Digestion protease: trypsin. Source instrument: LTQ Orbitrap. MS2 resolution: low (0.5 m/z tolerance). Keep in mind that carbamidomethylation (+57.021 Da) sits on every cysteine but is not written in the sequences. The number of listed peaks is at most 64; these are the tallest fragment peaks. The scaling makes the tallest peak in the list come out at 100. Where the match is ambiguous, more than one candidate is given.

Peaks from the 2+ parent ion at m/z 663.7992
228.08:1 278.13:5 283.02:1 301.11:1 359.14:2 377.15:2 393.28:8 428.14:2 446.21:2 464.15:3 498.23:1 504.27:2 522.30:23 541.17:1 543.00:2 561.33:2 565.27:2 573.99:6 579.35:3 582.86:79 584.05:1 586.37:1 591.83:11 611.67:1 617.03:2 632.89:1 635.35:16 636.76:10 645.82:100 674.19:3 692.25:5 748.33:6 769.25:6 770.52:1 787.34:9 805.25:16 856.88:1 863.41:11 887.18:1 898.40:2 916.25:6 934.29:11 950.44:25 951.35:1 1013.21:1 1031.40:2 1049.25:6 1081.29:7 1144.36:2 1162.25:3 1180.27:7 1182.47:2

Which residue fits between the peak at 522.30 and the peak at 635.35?
Gap: 113.05 | Match: leucine or isoleucine (L/I) | Residue mass: 113.08

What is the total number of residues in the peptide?
Peptide length = 12 residues.

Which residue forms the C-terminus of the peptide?
Lysine, symbol K.

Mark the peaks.
582.86 [y10-H2O^2], 950.44 [y8], 522.30 [y4], 635.35 [y5], 805.25 [b8], 934.29 [b9], 863.41 [y7], 591.83 [y10^2], 787.34 [b8-H2O], 393.28 [y3], 1180.27 [b11], 1081.29 [y9], 916.25 [b9-H2O], 1049.25 [b10], 748.33 [y6], 692.25 [b7], 278.13 [y2], 1162.25 [b11-H2O], 579.35 [b6], 674.19 [b7-H2O], 464.15 [b5], 446.21 [b5-H2O], 1031.40 [b10-H2O], 561.33 [b6-H2O], 504.27 [y4-H2O], 951.35 [y8 iso1]

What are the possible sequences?
GSTMSDLIEDMK - 99%

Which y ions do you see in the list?
y2, y3, y4, y5, y6, y7, y8, y9 and y10.

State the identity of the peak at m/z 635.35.
m/z 635.35 is assigned as y5, that is, the last 5 residues (IEDMK), charge 1+.

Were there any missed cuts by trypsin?
No missed cleavages.